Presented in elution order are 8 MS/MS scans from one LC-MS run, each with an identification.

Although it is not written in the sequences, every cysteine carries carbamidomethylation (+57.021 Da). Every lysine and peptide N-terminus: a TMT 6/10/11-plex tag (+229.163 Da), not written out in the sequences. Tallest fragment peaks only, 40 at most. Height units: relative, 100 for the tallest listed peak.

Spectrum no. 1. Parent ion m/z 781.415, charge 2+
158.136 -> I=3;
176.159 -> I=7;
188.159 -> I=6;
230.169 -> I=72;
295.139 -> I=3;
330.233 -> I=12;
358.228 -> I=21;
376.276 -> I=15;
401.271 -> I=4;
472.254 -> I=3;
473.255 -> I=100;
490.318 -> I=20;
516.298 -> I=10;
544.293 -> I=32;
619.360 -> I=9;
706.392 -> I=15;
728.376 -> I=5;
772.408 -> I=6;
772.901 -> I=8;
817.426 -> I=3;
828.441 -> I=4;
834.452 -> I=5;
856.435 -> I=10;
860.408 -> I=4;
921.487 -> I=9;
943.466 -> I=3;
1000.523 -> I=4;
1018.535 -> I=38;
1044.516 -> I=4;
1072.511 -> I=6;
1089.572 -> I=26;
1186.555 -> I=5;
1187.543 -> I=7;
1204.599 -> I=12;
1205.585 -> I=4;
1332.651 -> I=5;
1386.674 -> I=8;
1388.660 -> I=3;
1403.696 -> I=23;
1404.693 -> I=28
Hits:
* QDAPSQSENK: 99%
Mods: only the fixed ones; Theoretical neutral mass: 1560.8149 Da; Matched intensity: 81%; Bond coverage: 9 of 9; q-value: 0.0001; Taxon: Homo sapiens
Peak labels: 376.276 y1 | 490.318 y2 | 619.360 y3 | 706.392 y4 | 834.452 y5 | 921.487 y6 | 1018.535 y7 | 1089.572 y8 | 1204.599 y9 | 358.228 b1 | 473.255 b2 | 544.293 b3 | 728.376 b5 | 856.435 b6 | 943.466 b7 | 1072.511 b8 | 1186.555 b9 | 817.426 y5-NH3 | 1000.523 y7-H2O | 330.233 a1 | 516.298 a3 | 828.441 a6 | 1044.516 a8 | 772.408 precursor-H2O^2+ | 772.901 precursor-NH3^2+ | 230.169 intact tag

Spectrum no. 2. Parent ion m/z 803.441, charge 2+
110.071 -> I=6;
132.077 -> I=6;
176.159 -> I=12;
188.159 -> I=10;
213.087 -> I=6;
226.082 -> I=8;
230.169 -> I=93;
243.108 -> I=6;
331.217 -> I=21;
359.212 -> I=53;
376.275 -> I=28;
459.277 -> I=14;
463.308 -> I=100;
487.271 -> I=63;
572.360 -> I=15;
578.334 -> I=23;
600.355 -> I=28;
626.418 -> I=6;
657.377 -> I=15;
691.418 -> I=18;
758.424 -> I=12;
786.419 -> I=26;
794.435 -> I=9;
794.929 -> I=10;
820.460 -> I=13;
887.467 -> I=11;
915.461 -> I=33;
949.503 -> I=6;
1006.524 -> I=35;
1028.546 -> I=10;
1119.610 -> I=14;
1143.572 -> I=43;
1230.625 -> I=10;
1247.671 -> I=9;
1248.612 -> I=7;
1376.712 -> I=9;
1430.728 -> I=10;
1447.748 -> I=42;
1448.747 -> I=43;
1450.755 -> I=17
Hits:
* EQLGEEIDSK: 99%
Mods: only the fixed ones; Theoretical neutral mass: 1604.8663 Da; Matched intensity: 78%; Bond coverage: 9 of 9; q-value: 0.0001; Taxon: Homo sapiens
Peak labels: 376.275 y1 | 463.308 y2 | 578.334 y3 | 691.418 y4 | 820.460 y5 | 949.503 y6 | 1006.524 y7 | 1119.610 y8 | 1247.671 y9 | 359.212 b1 | 487.271 b2 | 600.355 b3 | 657.377 b4 | 786.419 b5 | 915.461 b6 | 1028.546 b7 | 1143.572 b8 | 331.217 a1 | 459.277 a2 | 572.360 a3 | 758.424 a5 | 887.467 a6 | 794.435 precursor-H2O^2+ | 794.929 precursor-NH3^2+ | 230.169 intact tag

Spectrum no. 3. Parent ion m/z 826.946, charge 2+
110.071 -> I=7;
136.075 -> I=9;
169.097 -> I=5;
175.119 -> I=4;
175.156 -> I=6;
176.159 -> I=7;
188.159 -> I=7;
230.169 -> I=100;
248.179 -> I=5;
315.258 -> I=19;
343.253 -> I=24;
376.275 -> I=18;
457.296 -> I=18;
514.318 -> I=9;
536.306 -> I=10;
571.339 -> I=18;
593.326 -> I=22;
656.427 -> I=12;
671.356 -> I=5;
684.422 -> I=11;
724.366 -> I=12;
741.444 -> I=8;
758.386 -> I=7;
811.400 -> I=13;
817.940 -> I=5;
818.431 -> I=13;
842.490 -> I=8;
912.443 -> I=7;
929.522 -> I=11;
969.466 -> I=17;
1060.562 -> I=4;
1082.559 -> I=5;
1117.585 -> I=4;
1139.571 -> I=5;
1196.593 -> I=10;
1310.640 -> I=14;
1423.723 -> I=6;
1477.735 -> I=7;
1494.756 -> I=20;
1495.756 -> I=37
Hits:
* LNGGLGTSMGCK: 99%
Mods: only the fixed ones; Theoretical neutral mass: 1651.8791 Da; Matched intensity: 75%; Bond coverage: 11 of 11; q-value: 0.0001; Taxon: Homo sapiens
Peak labels: 376.275 y1 | 536.306 y2 | 593.326 y3 | 724.366 y4 | 811.400 y5 | 912.443 y6 | 969.466 y7 | 1082.559 y8 | 1139.571 y9 | 1196.593 y10 | 1310.640 y11 | 343.253 b1 | 457.296 b2 | 514.318 b3 | 571.339 b4 | 684.422 b5 | 741.444 b6 | 842.490 b7 | 929.522 b8 | 1060.562 b9 | 1117.585 b10 | 315.258 a1 | 656.427 a5 | 817.940 precursor-H2O^2+ | 818.431 precursor-NH3^2+ | 230.169 intact tag

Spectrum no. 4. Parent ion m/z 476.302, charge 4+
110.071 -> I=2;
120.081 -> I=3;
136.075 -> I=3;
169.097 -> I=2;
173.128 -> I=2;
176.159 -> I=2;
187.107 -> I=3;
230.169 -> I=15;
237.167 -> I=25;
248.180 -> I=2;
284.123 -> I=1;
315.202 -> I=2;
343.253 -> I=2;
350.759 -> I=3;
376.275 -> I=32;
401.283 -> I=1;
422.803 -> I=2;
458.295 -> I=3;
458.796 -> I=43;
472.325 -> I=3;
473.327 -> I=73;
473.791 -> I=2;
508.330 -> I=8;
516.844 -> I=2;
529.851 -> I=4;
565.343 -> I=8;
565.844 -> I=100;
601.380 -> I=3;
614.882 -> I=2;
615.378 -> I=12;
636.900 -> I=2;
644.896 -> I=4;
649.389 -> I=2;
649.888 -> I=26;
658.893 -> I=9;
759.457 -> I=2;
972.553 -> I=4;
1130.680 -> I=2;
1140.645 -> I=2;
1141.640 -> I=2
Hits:
* LKTDVDVSLPK: 99%
Mods: only the fixed ones; Theoretical neutral mass: 1901.1806 Da; Matched intensity: 85%; Bond coverage: 10 of 10; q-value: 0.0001; Taxon: Homo sapiens
Peak labels: 376.275 y1 | 473.327 y2 | 237.167 y2^2+ | 343.253 b1 | 350.759 b2^2+ | 401.283 b3^2+ | 458.796 b4^2+ | 508.330 b5^2+ | 1130.680 b6 | 565.844 b6^2+ | 615.378 b7^2+ | 658.893 b8^2+ | 649.888 b8-H2O^2+ | 169.097 internal VS-H2O | 187.107 internal VS | 230.169 intact tag

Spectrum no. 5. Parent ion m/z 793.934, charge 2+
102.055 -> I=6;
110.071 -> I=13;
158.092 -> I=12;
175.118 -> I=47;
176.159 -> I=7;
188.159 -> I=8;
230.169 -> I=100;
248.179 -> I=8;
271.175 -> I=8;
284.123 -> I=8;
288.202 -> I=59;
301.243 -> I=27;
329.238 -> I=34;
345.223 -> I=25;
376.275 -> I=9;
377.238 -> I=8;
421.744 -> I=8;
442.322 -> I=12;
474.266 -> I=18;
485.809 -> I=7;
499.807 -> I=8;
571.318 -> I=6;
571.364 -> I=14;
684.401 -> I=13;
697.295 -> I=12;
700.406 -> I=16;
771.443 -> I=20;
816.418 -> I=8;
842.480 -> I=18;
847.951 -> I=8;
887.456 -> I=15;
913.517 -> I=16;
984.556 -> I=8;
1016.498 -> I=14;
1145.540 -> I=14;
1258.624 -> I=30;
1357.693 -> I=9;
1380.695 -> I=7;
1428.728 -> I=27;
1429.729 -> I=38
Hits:
* VLEEAAAAEEGLR: 99%
Mods: only the fixed ones; Theoretical neutral mass: 1585.8514 Da; Matched intensity: 72%; Bond coverage: 12 of 12; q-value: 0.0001; Taxon: Homo sapiens
Peak labels: 175.118 y1 | 288.202 y2 | 345.223 y3 | 474.266 y4 | 816.418 y8 | 887.456 y9 | 1016.498 y10 | 1145.540 y11 | 1258.624 y12 | 329.238 b1 | 442.322 b2 | 571.364 b3 | 700.406 b4 | 771.443 b5 | 842.480 b6 | 913.517 b7 | 984.556 b8 | 158.092 y1-NH3 | 271.175 y2-NH3 | 301.243 a1 | 102.055 Imm-E | 230.169 intact tag

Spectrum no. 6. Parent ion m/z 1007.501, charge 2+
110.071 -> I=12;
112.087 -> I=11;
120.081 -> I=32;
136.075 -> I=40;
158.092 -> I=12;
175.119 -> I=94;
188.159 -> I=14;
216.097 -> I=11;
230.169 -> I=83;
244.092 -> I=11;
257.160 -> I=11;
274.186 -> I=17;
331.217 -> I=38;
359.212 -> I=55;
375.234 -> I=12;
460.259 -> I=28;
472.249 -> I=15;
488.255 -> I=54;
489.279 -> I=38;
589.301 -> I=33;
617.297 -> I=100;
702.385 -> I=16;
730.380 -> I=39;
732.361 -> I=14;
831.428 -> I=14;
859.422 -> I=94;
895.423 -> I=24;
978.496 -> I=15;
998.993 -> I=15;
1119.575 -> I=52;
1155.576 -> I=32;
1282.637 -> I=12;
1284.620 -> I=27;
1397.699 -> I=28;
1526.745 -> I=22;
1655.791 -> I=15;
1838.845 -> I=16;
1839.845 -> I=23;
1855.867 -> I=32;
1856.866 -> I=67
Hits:
* EEEIEFLYNENTVR: 99%
Mods: only the fixed ones; Theoretical neutral mass: 2012.9894 Da; Matched intensity: 86%; Bond coverage: 11 of 13; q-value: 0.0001; Taxon: Homo sapiens
Peak labels: 175.119 y1 | 274.186 y2 | 375.234 y3 | 489.279 y4 | 732.361 y6 | 895.423 y7 | 1155.576 y9 | 1284.620 y10 | 1397.699 y11 | 1526.745 y12 | 1655.791 y13 | 359.212 b1 | 488.255 b2 | 617.297 b3 | 730.380 b4 | 859.422 b5 | 1119.575 b7 | 1282.637 b8 | 158.092 y1-NH3 | 257.160 y2-NH3 | 472.249 y4-NH3 | 331.217 a1 | 460.259 a2 | 589.301 a3 | 702.385 a4 | 831.428 a5 | 998.993 precursor-NH3^2+ | 216.097 internal NT | 244.092 internal NE | 112.087 Imm-R-NH3 | 120.081 Imm-F | 136.075 Imm-Y | 230.169 intact tag

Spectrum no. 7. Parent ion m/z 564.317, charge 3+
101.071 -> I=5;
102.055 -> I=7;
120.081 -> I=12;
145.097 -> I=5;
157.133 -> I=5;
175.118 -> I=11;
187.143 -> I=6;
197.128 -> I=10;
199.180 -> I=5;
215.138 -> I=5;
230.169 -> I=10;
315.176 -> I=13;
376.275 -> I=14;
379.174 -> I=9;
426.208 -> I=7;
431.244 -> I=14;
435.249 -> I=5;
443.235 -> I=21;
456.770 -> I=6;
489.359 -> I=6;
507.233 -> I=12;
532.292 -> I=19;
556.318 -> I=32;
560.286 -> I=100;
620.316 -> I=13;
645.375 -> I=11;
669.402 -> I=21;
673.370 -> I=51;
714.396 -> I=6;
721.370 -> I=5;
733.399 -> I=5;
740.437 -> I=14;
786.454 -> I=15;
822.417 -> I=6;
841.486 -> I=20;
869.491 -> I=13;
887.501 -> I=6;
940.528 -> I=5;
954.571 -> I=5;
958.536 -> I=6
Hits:
* SNEILTAIIQGM(ox)R: 99%
Mods: oxidation on M12; Theoretical neutral mass: 1689.9286 Da; Matched intensity: 85%; Bond coverage: 10 of 12; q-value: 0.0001; Taxon: Homo sapiens
Peak labels: 175.118 y1 | 379.174 y3 | 507.233 y4 | 620.316 y5 | 733.399 y6 | 431.244 b2 | 560.286 b3 | 673.370 b4 | 786.454 b5 | 887.501 b6 | 958.536 b7 | 315.176 y3-CH4SO | 443.235 y4-CH4SO | 556.318 y5-CH4SO | 669.402 y6-CH4SO | 740.437 y7-CH4SO | 841.486 y8-CH4SO | 954.571 y9-CH4SO | 869.491 b6-H2O | 940.528 b7-H2O | 532.292 a3 | 645.375 a4 | 187.143 internal LT-CO | 197.128 internal LT-H2O | 215.138 internal LT | 101.071 Imm-Q | 102.055 Imm-E | 230.169 intact tag

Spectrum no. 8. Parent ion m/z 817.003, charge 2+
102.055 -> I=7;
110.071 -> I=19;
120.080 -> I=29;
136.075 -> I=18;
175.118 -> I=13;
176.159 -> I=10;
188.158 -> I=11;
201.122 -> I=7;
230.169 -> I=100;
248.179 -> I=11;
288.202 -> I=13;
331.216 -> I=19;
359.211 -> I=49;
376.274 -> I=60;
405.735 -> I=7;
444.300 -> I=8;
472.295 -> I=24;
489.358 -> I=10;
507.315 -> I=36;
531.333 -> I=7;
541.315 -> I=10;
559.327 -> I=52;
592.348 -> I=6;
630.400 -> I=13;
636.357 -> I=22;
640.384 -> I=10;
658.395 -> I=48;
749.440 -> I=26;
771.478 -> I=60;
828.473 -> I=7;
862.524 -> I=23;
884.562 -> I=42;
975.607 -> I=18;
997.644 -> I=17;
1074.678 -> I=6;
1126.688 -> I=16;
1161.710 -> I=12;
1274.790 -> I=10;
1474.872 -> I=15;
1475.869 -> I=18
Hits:
* ELSVLLLEMK: 99%
Mods: only the fixed ones; Theoretical neutral mass: 1631.9938 Da; Matched intensity: 79%; Bond coverage: 9 of 9; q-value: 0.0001; Taxon: Homo sapiens
Peak labels: 376.274 y1 | 507.315 y2 | 636.357 y3 | 749.440 y4 | 862.524 y5 | 975.607 y6 | 1074.678 y7 | 1161.710 y8 | 1274.790 y9 | 359.211 b1 | 472.295 b2 | 559.327 b3 | 658.395 b4 | 771.478 b5 | 884.562 b6 | 997.644 b7 | 1126.688 b8 | 541.315 b3-H2O | 640.384 b4-H2O | 331.216 a1 | 444.300 a2 | 531.333 a3 | 630.400 a4 | 201.122 internal LS | 102.055 Imm-E | 230.169 intact tag

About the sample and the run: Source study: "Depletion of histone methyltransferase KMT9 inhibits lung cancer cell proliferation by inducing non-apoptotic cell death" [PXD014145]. The sample was prepared from Homo sapiens. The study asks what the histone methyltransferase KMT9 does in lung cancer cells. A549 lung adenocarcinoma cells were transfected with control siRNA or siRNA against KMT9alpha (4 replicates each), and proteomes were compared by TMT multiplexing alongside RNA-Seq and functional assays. Recorded for this sample: strain: A549; material: cells; time: 3 days after transfection; medium: DMEM with 10% fetal calf serum; mixed conditions: siControl and siKMT9alpha knock-down, 4 replicates each. The digesting enzyme was trypsin. The instrument was Q Exactive, and the fragmentation method was HCD.